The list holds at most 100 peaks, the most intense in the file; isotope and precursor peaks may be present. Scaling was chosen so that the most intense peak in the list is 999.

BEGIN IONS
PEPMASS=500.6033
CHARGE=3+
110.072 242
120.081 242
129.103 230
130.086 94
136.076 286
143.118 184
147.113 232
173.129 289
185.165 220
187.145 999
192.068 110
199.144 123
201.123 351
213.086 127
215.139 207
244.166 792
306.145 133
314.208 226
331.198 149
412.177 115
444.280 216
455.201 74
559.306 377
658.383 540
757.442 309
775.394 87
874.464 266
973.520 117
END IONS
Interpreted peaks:
  147.11 y1+ +K
  244.17 y2+ +P
  331.20 y3+ +S
  444.28 y4+ +L
  559.31 y5+ +D
  658.38 y6+ +V
  757.44 y7+ +V
  129.10 y1-H2O+
  130.09 y1-NH3+
  314.21 int(TLV)
Peptide candidates:
  NGVEETLVVDLSPK (firm, 99%)
Molecular formula: C65H110N16O24 | Theoretical neutral mass: 1498.7879 Da | Error: +0.1 ppm | Cleavages seen: 7 of 13 | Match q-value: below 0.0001 | Taxon: Bacillus subtilis | Order taken from the database: N1-L7

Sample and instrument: The analysed material came from Bacillus subtilis subsp. subtilis str. 168. Enzymatic digestion was performed using trypsin. The instrument in this experiment was Q Exactive.